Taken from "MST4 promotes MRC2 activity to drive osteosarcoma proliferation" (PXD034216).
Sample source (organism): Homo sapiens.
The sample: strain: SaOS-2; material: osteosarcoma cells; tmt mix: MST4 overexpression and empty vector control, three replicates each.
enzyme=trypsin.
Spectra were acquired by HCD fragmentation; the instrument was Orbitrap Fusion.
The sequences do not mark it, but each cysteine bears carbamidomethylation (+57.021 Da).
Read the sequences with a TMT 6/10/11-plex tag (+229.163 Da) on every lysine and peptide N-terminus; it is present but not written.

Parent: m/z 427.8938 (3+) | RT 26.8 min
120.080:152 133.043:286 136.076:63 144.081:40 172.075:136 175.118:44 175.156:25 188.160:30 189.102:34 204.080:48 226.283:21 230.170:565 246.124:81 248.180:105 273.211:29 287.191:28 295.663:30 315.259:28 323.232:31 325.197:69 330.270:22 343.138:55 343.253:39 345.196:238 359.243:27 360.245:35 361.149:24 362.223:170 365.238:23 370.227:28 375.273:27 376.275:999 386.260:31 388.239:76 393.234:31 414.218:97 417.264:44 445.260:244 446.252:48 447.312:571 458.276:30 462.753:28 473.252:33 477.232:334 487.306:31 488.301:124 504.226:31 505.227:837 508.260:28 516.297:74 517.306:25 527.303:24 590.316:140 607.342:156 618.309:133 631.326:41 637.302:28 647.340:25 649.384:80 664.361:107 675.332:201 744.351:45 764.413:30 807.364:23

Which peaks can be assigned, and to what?
m/z 376.275: y1
m/z 447.312: y2
m/z 607.342: y3
m/z 664.361: y4
m/z 345.196: b1
m/z 505.227: b2
m/z 618.309: b3
m/z 675.332: b4
m/z 295.663: y3-NH3 2+
m/z 647.340: y4-NH3
m/z 477.232: a2
m/z 590.316: a3
m/z 133.043: imm C(cam)
m/z 230.170: intact tag

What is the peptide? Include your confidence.
DCLGCAK
Confidence in the match: secure

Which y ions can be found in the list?
y1, y2, y3 and y4.

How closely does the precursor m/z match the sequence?
m/z calculated: 427.8947. Resulting error: -2.1 ppm.

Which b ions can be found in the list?
b1, b2, b3 and b4.

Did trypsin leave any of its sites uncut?
None.